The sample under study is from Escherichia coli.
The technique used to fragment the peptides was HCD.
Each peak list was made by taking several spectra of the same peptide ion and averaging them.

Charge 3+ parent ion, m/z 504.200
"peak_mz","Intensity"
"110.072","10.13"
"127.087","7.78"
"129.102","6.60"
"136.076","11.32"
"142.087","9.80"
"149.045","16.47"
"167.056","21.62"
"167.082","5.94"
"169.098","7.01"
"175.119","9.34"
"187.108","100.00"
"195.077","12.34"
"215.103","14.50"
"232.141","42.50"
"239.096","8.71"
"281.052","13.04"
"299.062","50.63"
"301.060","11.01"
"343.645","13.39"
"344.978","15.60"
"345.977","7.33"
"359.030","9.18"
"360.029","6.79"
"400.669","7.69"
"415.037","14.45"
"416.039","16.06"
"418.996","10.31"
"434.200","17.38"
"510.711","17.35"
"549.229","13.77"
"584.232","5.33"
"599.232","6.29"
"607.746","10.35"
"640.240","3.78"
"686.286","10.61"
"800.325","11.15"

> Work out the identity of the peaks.
y1: 175.119
y2: 232.141
y4: 434.200
y5: 549.229
y6: 686.286
y6^2: 343.645
y7: 800.325
y7^2: 400.669
y9^2: 510.711
y10^2: 584.232
b2: 215.103
b11^2: 640.240
a2: 187.108
imm H: 110.072
imm Y: 136.076

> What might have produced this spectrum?
DVEM(+15.99)GYNHDSN(+0.98)GR
Probability: 99%

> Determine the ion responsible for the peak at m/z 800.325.
It is y7 at m/z 800.325: the last 7 residues (NHDSNGR), charge 1+.

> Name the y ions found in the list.
y1, y2, y4, y5, y6, y7, y9 and y10.

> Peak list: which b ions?
b2 and b11.